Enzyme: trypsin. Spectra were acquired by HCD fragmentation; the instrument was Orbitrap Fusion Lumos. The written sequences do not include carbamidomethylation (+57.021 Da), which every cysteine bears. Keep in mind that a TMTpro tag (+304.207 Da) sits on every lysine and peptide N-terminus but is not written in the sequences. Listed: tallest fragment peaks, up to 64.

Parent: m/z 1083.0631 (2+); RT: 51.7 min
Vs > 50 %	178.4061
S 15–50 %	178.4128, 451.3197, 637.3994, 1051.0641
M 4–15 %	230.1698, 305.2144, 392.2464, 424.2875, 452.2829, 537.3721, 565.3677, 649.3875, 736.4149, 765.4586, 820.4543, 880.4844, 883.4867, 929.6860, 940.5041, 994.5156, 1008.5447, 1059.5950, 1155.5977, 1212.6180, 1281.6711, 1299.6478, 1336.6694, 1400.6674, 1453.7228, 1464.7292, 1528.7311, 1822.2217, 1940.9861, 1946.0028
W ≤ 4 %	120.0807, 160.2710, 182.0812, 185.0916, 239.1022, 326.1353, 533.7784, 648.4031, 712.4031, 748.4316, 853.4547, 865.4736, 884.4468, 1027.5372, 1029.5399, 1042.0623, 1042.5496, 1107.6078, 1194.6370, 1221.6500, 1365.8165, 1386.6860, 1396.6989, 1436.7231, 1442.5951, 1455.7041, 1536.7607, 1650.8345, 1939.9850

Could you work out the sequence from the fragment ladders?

Converting the precursor at m/z 1083.0631 (2+) to neutral mass gives 2164.112 Da.

y-ion series, C-terminus onward, starting at 19.018 (water plus a proton):
y1 451.3197: +432.3019 = K(+304.21)
y2 637.3994: +186.0797 = W
y3 765.4586: +128.0592 = Q
y4 880.4844: +115.0258 = D
y5 1008.5447: +128.0603 = Q
y6 1107.6078: +99.0631 = V
y7 1194.6370: +87.0292 = S
y8 1281.6711: +87.0341 = S
y9 1396.6989: +115.0278 = D
y10 1453.7228: +57.0239 = G
Remainder from the last y ion to MH+: 711.40 = an unassigned stretch

b series, N-terminal residue first, counted from a proton (1.007):
b1 452.2829: +451.2756 = F with the terminal +304.21
b2 565.3677: +113.0848 = L/I
b3 712.4031: +147.0354 = M(+15.99)
b5 884.4468: +172.0437 = possibly D + G
b(n) 1400.6674: +516.2206 = an unassigned stretch
b(n) 1528.7311: +128.0637 = Q
The gap from the last b ion to the whole peptide (MH+, less water) is 618.38, which corresponds to possibly K(+304.21) + W

Record: peptide FIM(ox)GDSSVQDQWK, matched; mass 2164.112 Da, calculated. These steps cannot tell L from I.

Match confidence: 0.99
Identified fragments: {"451.32": "y1", "637.40": "y2", "765.46": "y3", "880.48": "y4", "1008.54": "y5", "1107.61": "y6", "1194.64": "y7", "1281.67": "y8", "1396.70": "y9", "1453.72": "y10", "452.28": "b1", "565.37": "b2", "712.40": "b3", "884.45": "b5", "1400.67": "b10", "1528.73": "b11", "748.43": "y3-NH3", "1536.76": "y11-CH4SO", "648.40": "b3-CH4SO", "820.45": "b5-CH4SO", "994.52": "b7-CH4SO", "1221.65": "b9-CH4SO", "1336.67": "b10-CH4SO", "1464.73": "b11-CH4SO", "424.29": "a1", "537.37": "a2", "1051.06": "precursor-CH4SO++", "120.08": "F immonium", "305.21": "cleaved tag"}